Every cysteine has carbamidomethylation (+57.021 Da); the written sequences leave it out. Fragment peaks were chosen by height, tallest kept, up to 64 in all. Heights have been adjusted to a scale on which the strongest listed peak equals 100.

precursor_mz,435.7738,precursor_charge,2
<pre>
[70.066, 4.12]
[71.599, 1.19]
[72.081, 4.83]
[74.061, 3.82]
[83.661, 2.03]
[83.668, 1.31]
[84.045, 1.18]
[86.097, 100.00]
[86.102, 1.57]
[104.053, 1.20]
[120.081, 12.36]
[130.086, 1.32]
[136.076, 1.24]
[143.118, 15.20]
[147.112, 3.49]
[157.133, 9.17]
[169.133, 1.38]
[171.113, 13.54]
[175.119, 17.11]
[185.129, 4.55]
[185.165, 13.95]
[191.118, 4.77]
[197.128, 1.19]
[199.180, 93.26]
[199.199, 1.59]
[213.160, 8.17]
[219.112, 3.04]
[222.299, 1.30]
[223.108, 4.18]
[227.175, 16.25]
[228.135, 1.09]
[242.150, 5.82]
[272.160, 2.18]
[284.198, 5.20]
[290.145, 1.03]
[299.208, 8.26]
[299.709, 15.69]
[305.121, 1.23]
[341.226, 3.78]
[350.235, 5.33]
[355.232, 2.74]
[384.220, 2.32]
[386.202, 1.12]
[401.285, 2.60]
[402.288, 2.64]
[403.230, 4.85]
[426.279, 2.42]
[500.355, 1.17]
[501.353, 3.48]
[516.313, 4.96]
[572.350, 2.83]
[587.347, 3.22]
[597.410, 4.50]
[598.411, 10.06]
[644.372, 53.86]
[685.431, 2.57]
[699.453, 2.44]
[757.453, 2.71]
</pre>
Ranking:
  LIGAILDR (99%)
Modified residues: none
Molecular formula: C39H71N11O11
Monoisotopic mass: 869.5335 Da
Error: -0.5 ppm
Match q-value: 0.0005
Source protein: Glutamate synthase [NADH] (PSYICH_LOCUS5645, A0A9P0GCQ0)
Location: 361-368
Neutral mass: 869.533 Da
Ion assignments: 86.10 (immonium L/I), 143.12 (int IG-CO), 157.13 (int AI-CO), 171.11 (int IG), 175.12 (y1), 185.13 (int AI), 199.18 (a2), 227.18 (b2), 242.15 (int IGA), 284.20 (b3), 290.15 (y2), 355.23 (b4), 386.20 (y3-NH3), 403.23 (y3), 516.31 (y4), 587.35 (y5), 644.37 (y6), 757.45 (y7)

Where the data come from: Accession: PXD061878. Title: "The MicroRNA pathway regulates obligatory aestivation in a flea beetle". Sample species: Psylliodes chrysocephalus. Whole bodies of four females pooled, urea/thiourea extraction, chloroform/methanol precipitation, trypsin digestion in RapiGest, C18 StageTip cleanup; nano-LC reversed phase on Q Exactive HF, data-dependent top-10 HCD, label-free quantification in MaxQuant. Sample details: material: whole body, adult females (pool of 4). The digest was prepared with trypsin. The data were collected using HCD fragmentation.